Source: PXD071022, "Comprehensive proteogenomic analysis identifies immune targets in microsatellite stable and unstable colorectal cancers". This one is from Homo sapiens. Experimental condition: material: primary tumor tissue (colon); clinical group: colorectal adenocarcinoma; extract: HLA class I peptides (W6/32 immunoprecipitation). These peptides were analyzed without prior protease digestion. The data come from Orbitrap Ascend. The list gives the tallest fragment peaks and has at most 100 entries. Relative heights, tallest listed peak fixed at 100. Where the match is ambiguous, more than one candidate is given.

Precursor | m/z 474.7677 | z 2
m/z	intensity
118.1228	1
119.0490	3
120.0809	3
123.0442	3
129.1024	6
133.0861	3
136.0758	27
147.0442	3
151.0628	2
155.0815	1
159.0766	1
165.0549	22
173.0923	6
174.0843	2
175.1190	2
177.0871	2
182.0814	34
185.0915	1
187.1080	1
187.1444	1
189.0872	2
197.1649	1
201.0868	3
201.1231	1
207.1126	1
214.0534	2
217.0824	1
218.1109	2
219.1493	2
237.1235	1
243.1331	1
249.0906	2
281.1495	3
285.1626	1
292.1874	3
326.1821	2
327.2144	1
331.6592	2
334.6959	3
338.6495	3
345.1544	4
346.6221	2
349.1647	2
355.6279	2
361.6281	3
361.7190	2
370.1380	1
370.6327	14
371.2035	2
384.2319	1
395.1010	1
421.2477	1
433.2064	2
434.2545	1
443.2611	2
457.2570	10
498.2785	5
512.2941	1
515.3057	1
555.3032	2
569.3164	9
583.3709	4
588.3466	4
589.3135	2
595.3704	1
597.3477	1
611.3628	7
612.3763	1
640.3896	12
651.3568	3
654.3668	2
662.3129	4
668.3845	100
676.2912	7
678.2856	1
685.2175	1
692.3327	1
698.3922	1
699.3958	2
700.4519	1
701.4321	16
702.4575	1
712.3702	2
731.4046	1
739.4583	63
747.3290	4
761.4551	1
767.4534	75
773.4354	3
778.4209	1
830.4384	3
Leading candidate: VARGNLGVY
Match probability: 99%
Chemical formula: C42H69N13O12 | Calculated mass: 947.5189 Da | Explained intensity: 61% | Backbone bonds with an ion: 7 of 8 | Source protein: CD2 antigen cytoplasmic tail-binding protein 2 (CD2BP2, O95400) | Organism: Homo sapiens | Observed mass: 947.521 Da | Order not fixed by the main ion series: V1-A2
Annotated peaks: 182.0814 -> y1, 281.1495 -> y2, 778.4209 -> y7, 327.2144 -> b3, 384.2319 -> b4, 498.2785 -> b5, 611.3628 -> b6, 668.3845 -> b7, 334.6959 -> b7++, 767.4534 -> b8, 651.3568 -> b7-NH3, 326.1821 -> b7-NH3++, 583.3709 -> a6, 640.3896 -> a7, 739.4583 -> a8, 136.0758 -> Imm-Y